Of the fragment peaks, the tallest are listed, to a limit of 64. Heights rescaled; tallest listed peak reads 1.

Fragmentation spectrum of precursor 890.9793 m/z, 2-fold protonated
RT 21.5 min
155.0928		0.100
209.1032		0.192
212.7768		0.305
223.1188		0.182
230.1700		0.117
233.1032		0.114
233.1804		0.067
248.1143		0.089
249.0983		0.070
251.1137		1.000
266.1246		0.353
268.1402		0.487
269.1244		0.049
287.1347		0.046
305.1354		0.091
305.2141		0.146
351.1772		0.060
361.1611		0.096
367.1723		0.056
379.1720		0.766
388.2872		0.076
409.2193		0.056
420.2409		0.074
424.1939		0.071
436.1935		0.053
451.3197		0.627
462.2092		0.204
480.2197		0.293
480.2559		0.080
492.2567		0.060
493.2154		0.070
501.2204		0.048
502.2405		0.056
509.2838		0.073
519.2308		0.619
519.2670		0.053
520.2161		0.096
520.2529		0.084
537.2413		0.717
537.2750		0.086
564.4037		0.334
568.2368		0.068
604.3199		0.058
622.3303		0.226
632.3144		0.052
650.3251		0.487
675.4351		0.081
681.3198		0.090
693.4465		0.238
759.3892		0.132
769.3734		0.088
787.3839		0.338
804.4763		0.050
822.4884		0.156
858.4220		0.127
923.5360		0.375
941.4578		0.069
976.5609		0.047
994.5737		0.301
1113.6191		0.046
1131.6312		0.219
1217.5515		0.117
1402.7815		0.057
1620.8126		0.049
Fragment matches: y1 +K(+304.21) at 451.3197; y2 +L at 564.4037; y3 +E at 693.4465; y4 +E at 822.4884; y5 +T at 923.5360; y6 +A at 994.5737; y7 +H at 1131.6312; y10 +TGI at 1402.7815; b2 +(+42.01)-AH at 251.1137; b3 +Q at 379.1720; b4 +T at 480.2197; b5 +G at 537.2413; b6 +I at 650.3251; b7 +H at 787.3839; b8 +A at 858.4220; b11 +TEE at 1217.5515; y3-H2O at 675.4351; y4-H2O at 804.4763; y6-H2O at 976.5609; y7-H2O at 1113.6191; b2-H2O at 233.1032; b3-H2O at 361.1611; b4-H2O at 462.2092; b5-H2O at 519.2308; b5-NH3 at 520.2161; b6-H2O at 632.3144; b7-H2O at 769.3734; b9-H2O at 941.4578; a2 at 223.1188; a3 at 351.1772; a6 at 622.3303; a7 at 759.3892; internal-HA at 209.1032; internal-HQ at 266.1246; internal-QTG-H2O at 269.1244; internal-QTG at 287.1347; internal-HQT at 367.1723; internal-TGIH at 409.2193; internal-HQTG at 424.1939; tag ion at 305.2141
Possible identities:
1. (+42.01)-AHQTGIHATEELK(+304.21): high
Chemical formula: C71[13C]7H126N20[15N]2O25; Calculated monoisotopic mass: 1779.9440 Da; Explained intensity: 79%; From protein: Twinfilin actin-binding protein 2 (Twf2, B0BMY7)

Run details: The sample analysed here came from Rattus norvegicus. The sample: material: whole brain. The sample was digested using trypsin. Data were collected with HCD fragmentation on Orbitrap Fusion.